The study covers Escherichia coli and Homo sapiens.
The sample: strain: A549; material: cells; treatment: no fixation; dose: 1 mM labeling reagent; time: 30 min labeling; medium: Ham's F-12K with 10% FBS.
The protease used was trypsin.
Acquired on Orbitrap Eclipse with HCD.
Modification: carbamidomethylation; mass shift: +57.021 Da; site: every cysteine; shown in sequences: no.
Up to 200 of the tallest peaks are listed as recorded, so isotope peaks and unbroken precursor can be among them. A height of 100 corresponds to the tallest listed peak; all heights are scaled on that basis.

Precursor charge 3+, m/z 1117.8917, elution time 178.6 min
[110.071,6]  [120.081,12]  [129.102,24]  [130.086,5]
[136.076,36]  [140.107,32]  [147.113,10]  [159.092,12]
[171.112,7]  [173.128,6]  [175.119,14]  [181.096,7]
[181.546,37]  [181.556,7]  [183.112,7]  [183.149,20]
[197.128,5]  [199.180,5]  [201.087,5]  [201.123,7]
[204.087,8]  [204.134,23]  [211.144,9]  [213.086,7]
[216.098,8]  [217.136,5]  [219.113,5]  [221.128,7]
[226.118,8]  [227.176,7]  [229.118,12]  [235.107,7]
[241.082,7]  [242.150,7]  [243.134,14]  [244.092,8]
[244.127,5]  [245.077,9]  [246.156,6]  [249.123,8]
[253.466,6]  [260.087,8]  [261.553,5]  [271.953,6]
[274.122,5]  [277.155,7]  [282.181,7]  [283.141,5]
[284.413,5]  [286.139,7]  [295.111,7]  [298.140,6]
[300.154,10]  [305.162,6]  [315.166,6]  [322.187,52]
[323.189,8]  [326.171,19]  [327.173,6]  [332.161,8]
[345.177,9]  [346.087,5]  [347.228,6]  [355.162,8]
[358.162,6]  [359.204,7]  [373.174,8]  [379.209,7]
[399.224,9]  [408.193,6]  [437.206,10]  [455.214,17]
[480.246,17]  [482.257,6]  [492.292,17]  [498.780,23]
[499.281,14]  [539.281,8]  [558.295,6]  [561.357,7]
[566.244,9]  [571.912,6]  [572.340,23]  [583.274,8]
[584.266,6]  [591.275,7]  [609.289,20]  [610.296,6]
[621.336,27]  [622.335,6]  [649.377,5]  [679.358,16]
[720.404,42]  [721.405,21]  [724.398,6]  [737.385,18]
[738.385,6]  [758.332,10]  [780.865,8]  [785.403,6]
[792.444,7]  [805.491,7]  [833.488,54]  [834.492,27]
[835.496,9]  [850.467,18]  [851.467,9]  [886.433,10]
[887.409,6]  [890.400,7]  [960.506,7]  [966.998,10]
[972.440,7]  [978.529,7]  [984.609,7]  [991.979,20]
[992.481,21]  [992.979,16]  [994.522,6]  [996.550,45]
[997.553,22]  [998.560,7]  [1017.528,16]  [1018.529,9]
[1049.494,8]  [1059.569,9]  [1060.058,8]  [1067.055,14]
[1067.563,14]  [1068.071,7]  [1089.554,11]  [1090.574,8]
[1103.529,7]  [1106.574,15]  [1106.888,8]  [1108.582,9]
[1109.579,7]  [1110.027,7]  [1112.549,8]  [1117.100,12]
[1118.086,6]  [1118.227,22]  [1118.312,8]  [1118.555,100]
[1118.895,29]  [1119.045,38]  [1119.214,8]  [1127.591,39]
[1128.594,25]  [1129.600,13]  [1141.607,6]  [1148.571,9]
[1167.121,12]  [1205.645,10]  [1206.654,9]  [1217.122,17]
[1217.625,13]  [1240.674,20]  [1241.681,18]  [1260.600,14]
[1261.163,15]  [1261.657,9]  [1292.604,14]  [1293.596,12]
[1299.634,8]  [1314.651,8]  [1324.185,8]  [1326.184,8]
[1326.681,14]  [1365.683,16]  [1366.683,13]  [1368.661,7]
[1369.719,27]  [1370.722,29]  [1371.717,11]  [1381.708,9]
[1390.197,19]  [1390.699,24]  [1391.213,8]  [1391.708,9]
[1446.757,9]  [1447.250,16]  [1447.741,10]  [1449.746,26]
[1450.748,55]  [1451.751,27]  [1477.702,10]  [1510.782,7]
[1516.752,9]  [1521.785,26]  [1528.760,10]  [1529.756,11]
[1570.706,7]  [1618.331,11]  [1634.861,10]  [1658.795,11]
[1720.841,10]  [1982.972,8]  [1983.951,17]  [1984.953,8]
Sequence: K[Propionyl]HGLEVIYMIEPIDEYCVQQLKEFEGK
Conf.: 0.90
Could also be: none
Mods: propionylation on K1; Elemental formula: C152H235N35O46S2; Monoisotopic mass: 3350.6567 Da; Error: -1.0 ppm; Intensity explained: 45%; Taxon: Homo sapiens; Order taken from the database: K1-H2, P12-Y16, F24-E25
What each peak is: 110.07 is imm H, 120.08 is imm F, 129.10 is y1-H2O, 130.09 is y1-NH3, 136.08 is imm Y, 147.11 is y1, 171.11 is internal GL, 183.15 is internal PI-CO, 201.12 is internal EV-CO, 204.13 is y2, 211.14 is internal PI, 229.12 is internal EV, 242.15 is internal QL, 243.13 is internal LE, 245.08 is internal DE, 277.16 is internal IY, 295.11 is internal YM, 300.15 is internal GLE, 305.16 is b2-NH3, 315.17 is y3-H2O, 322.19 is b2, 323.19 is b2 isotope, 326.17 is internal PID, 327.17 is internal PID isotope, 358.16 is internal IDE, 379.21 is b3, 399.22 is internal GLEV, 408.19 is internal IYM, 455.21 is internal EPID, 480.25 is y4, 492.29 is b4, 498.78 is b8^2, 499.28 is b8^2 isotope, 591.28 is y5-H2O, 609.29 is y5, 610.30 is y5 isotope, 621.34 is b5, 622.34 is b5 isotope, 720.40 is b6, 721.41 is b6 isotope, 737.39 is y6, 738.39 is y6 isotope, 805.49 is a7, 833.49 is b7, 834.49 is b7 isotope, 835.50 is b7 2nd isotope, 850.47 is y7, 851.47 is y7 isotope, 960.51 is y8-H2O, 978.53 is y8, 991.98 is y16^2, 992.48 is y16^2 isotope, 992.98 is y16^2 2nd isotope, 996.55 is b8, 997.55 is b8 isotope, 998.56 is b8 2nd isotope, 1089.55 is y9-NH3, 1106.57 is y9, 1127.59 is b9, 1128.59 is b9 isotope, 1129.60 is b9 2nd isotope, 1205.65 is y10, 1206.65 is y10 isotope, 1240.67 is b10, 1241.68 is b10 isotope, 1299.63 is b21-NH3^2, 1365.68 is y11, 1366.68 is y11 isotope, 1369.72 is b11, 1370.72 is b11 isotope, 1371.72 is b11 2nd isotope, 1449.75 is b12-NH3